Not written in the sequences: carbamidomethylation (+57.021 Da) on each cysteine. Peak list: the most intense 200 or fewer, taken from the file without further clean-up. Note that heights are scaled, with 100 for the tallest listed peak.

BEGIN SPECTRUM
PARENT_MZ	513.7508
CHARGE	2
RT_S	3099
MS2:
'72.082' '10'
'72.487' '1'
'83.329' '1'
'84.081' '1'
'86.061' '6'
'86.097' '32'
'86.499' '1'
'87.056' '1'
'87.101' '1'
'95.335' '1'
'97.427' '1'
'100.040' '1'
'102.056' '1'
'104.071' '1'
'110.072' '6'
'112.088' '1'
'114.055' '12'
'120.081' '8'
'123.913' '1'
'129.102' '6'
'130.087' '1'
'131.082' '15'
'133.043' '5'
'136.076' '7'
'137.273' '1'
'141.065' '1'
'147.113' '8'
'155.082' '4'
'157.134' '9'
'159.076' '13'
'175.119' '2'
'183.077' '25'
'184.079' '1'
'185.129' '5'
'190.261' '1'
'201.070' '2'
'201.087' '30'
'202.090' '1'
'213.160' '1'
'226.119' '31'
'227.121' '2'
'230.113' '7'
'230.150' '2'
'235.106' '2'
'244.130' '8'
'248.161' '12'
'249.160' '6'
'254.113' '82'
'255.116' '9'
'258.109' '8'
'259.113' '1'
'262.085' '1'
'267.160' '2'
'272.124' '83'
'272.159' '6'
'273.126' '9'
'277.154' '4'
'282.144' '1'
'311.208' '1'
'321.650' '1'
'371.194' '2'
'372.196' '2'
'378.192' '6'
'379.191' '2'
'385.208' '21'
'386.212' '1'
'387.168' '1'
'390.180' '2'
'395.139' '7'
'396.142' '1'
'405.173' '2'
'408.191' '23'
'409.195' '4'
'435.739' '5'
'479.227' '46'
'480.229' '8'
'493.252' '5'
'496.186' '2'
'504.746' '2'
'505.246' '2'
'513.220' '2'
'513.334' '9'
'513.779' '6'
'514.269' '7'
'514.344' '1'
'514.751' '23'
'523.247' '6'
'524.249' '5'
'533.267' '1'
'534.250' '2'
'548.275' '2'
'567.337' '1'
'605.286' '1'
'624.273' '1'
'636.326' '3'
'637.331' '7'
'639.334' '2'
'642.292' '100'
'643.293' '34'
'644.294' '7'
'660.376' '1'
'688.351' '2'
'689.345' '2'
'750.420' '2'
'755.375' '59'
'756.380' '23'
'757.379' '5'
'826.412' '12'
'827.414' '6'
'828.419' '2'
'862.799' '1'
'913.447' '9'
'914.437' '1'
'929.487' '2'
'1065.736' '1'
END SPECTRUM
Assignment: (+42.01)-ASALYACTK
Match probability: 99%
Also possible: none
Mods: acetylation on the N-terminus | Elemental formula: C44H71N11O15S | Calculated mass: 1025.4852 Da | Cleavages seen: 8 of 8 | Source protein: Protein FAM76B (FAM76B, Q5HYJ3) | Location: 3-11 | Taxon: Homo sapiens
Identified fragments: 147.11 is y1; 248.16 is y2; 408.19 is y3; 479.23 is y4; 642.29 is y5; 321.65 is y5 2+; 755.38 is y6; 378.19 is y6 2+; 826.41 is y7; 913.45 is y8; 114.06 is b1; 201.09 is b2; 272.12 is b3; 385.21 is b4; 548.28 is b5; 129.10 is y1-H2O; 130.09 is y1-NH3; 230.15 is y2-H2O; 390.18 is y3-H2O; 183.08 is b2-H2O; 254.11 is b3-H2O; 86.06 is a1; 244.13 is a3; 504.75 is precursor-H2O 2+; 131.08 is SA-CO internal; 141.07 is SA-H2O internal; 157.13 is AL-CO internal; 159.08 is SA internal; 185.13 is AL internal; 235.11 is YA internal; 249.16 is LY-CO internal; 262.09 is CT internal; 272.16 is SAL internal; 277.15 is LY internal; 395.14 is YAC internal; 496.19 is YACT internal; 84.08 is imm K-NH3; 86.10 is imm L/I; 133.04 is imm C(cam); 136.08 is imm Y; 87.10 is imm L/I isotope; 184.08 is b2-H2O isotope; 202.09 is b2 isotope; 255.12 is b3-H2O isotope; 273.13 is b3 isotope; 386.21 is b4 isotope; 396.14 is YAC internal isotope; 409.20 is y3 isotope; 480.23 is y4 isotope; 505.25 is precursor-H2O 2+ isotope; 643.29 is y5 isotope; 644.29 is y5 2nd isotope; 756.38 is y6 isotope; 757.38 is y6 2nd isotope; 827.41 is y7 isotope; 828.42 is y7 2nd isotope

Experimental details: The biological source of the sample is Homo sapiens. Recorded for this sample: strain: U2OS; extract: His10-SUMO-2 conjugate purification (denaturing). MS/MS fragmentation: HCD.